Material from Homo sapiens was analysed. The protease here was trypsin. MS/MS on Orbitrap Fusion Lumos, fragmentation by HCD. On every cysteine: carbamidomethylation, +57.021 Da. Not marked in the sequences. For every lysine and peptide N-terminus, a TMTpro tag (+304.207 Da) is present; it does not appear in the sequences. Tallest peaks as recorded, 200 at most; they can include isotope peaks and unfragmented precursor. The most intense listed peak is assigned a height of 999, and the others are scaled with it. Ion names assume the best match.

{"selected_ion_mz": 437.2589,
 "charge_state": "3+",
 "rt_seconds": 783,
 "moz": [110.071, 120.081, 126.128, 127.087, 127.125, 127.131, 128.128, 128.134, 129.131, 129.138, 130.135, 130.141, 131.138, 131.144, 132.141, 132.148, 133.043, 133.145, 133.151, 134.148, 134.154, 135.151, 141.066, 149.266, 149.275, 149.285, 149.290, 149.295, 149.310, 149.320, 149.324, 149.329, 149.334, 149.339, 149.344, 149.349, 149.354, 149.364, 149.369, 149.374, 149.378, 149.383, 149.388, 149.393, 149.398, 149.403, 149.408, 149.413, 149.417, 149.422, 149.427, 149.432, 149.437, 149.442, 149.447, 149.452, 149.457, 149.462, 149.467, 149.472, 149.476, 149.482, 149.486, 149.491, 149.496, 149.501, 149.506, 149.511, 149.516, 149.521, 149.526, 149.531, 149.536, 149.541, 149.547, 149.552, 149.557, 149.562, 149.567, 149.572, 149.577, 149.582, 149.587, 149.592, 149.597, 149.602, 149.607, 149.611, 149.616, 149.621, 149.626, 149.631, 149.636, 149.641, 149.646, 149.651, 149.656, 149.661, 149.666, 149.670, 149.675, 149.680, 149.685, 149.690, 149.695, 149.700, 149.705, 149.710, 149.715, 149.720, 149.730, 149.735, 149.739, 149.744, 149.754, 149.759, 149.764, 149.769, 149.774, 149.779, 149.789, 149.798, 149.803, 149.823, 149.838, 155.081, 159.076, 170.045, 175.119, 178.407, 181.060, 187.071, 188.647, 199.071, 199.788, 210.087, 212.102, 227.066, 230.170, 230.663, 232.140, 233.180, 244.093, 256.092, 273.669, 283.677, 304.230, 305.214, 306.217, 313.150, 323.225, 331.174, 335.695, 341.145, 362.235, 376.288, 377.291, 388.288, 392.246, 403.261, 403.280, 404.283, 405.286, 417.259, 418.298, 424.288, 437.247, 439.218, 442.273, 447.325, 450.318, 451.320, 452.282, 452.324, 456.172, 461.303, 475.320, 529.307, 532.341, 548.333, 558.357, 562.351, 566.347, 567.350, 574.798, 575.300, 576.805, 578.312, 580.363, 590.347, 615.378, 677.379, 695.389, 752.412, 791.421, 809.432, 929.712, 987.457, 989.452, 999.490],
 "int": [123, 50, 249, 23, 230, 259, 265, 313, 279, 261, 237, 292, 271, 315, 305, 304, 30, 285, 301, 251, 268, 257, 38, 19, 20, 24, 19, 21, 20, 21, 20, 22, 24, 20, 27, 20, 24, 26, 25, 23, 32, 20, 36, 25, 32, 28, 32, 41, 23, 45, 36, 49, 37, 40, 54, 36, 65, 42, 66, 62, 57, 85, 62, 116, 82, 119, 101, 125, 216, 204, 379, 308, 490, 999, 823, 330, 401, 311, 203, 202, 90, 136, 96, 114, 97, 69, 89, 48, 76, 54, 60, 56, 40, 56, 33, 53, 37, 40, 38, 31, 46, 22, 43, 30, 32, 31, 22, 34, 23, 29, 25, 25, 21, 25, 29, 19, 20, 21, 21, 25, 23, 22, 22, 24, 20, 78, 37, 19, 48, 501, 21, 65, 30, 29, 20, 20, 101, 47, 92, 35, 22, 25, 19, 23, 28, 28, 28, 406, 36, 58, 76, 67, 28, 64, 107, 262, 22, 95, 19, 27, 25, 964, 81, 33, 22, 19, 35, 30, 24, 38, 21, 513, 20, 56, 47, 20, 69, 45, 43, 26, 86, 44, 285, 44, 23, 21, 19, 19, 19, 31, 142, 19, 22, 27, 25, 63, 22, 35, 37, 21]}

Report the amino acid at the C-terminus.
K, lysine.

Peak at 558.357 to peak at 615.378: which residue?
Gap of 57.021 observed, consistent with residue mass 57.021 for glycine (G).

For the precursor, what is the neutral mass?
Multiplying (m/z − 1.00728) by 3 gives a neutral mass of 1308.755 Da.

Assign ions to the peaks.
126.128,tag reporter
127.125,tag reporter
127.131,tag reporter
128.128,tag reporter
128.134,tag reporter
129.131,tag reporter
129.138,tag reporter
130.135,tag reporter
130.141,tag reporter
131.138,tag reporter
131.144,tag reporter
132.141,tag reporter
132.148,tag reporter
133.145,tag reporter
133.151,tag reporter
134.148,tag reporter
134.154,tag reporter
135.151,tag reporter
283.677,y_2^2
305.214,tag ion
306.217,tag ion iso1
376.288,a_1
377.291,a_1 iso1
404.283,b_1
405.286,b_1 iso1
451.320,y_1
452.324,y_1 iso1
548.333,y_2-H2O
558.357,b_3
566.347,y_2
567.350,y_2 iso1
615.378,b_4
677.379,y_3-H2O
695.389,y_3
752.412,y_4
791.421,y_5-H2O
809.432,y_5

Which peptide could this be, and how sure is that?
VPGGEDK
Estimated confidence: confident
Next best: none close

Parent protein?
Proliferation marker protein Ki-67 (MKI67, P46013), residues 1423 to 1429.

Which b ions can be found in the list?
b1, b3 and b4.

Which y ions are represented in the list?
y1, y2, y3, y4 and y5.